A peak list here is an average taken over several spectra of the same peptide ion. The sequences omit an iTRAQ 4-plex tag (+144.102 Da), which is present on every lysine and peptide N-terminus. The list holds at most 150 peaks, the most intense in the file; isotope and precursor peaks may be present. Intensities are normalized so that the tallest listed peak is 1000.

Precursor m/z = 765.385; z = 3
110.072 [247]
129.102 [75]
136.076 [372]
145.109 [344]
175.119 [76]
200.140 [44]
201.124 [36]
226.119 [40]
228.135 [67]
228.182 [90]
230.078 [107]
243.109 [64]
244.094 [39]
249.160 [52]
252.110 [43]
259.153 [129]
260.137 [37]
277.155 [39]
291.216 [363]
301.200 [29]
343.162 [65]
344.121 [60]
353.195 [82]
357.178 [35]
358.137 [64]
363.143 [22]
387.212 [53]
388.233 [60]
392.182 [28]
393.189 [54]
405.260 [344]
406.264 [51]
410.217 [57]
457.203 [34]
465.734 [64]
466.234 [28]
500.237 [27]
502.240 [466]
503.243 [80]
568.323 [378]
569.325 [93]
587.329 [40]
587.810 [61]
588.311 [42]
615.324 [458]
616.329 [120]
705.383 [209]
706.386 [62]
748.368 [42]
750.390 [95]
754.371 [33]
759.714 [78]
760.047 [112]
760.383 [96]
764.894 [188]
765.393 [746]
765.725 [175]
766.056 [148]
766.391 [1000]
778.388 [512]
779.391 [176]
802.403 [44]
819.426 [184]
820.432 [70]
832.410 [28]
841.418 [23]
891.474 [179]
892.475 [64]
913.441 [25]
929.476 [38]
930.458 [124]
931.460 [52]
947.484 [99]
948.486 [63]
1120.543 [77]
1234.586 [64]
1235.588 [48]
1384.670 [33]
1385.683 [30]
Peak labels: 110.072 (imm H) | 136.076 (imm Y) | 145.109 (cleaved tag) | 200.140 (int IN-CO) | 228.135 (int IN) | 230.078 (int ND) | 243.109 (int QN) | 244.094 (int QD) | 249.160 (int LY-CO) | 252.110 (int NH) | 259.153 (b1) | 277.155 (int LY) | 291.216 (y1) | 343.162 (int IND) | 344.121 (int NDN) | 353.195 (y4++) | 357.178 (int QDL) | 387.212 (b2) | 388.233 (y2-NH3) | 392.182 (int DLY) | 405.260 (y2) | 406.264 (y2 isotope) | 410.217 (y5++) | 457.203 (int INDN) | 465.734 (y6-NH3++) | 466.234 (y6-NH3++ isotope) | 502.240 (b3) | 503.243 (b3 isotope) | 568.323 (y3) | 569.325 (y3 isotope) | 587.329 (a4) | 587.810 (y8++) | 588.311 (y8++ isotope) | 615.324 (b4) | 616.329 (b4 isotope) | 705.383 (y4) | 706.386 (y4 isotope) | 750.390 (a5) | 759.714 (parent-NH3+++) | 760.047 (parent-NH3+++ isotope) | 760.383 (parent-NH3+++ 2nd isotope) | 765.393 (parent+++) | 765.725 (parent+++ isotope) | 766.056 (parent+++ 2nd isotope) | 778.388 (b5) | 779.391 (b5 isotope) | 802.403 (y5-NH3) | 819.426 (y5) | 820.432 (y5 isotope) | 891.474 (b6) | 892.475 (b6 isotope) | 930.458 (y6-NH3) | 931.460 (y6-NH3 isotope) | 947.484 (y6) | 948.486 (y6 isotope) | 1120.543 (b8) | 1234.586 (b9) | 1235.588 (b9 isotope)
Match: NQDLYINDNIQNHYNK [99%]
Monoisotopic mass: 2293.1331 Da | Matched intensity: 80% | Order not fixed by the main ion series: N7-D8

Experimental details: The analysed material came from Plasmodium falciparum. Fragmented by HCD.